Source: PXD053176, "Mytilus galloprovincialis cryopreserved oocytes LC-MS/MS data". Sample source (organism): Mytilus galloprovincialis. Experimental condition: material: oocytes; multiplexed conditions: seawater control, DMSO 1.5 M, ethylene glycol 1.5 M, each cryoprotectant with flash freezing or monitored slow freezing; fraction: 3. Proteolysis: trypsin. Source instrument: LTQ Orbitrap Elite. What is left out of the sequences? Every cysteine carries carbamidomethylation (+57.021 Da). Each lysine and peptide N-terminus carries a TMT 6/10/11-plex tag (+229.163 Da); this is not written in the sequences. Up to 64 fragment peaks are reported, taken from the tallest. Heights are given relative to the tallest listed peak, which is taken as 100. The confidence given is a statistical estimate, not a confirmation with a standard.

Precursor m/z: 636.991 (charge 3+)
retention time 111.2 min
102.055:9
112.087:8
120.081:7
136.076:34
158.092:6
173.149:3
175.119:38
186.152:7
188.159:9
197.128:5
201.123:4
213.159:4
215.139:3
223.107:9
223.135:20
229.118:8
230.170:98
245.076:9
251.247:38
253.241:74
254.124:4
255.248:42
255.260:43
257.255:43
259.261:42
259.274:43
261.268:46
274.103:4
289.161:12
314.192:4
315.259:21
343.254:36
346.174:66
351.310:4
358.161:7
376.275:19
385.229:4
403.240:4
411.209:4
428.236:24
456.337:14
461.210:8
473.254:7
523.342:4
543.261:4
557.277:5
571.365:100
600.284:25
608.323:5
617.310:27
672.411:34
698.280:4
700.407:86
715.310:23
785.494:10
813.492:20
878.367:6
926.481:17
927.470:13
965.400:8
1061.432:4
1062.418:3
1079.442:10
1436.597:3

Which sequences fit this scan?
LIDELNSYDGDNRR, 0.99

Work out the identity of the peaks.
imm. E: 102.06
imm. R-NH3: 112.09
imm. Y: 136.08
y1-NH3: 158.09
y1: 175.12
y3^2: 223.14
tag ion: 230.17
y2-NH3: 314.19
a1: 315.26
b1: 343.25
y6-NH3^2: 358.16
y3-NH3: 428.24
b2: 456.34
y4-NH3: 543.26
b3: 571.37
y5-NH3: 600.28
y5: 617.31
a4: 672.41
b4: 700.41
y6-NH3: 715.31
a5: 785.49
b5: 813.49
y7-NH3: 878.37
y8-NH3: 965.40
y9-NH3: 1079.44
y12-NH3: 1436.60

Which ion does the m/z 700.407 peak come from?
m/z: 700.407 | Ion: b4 | Description: the first 4 residues (LIDE), charge 1+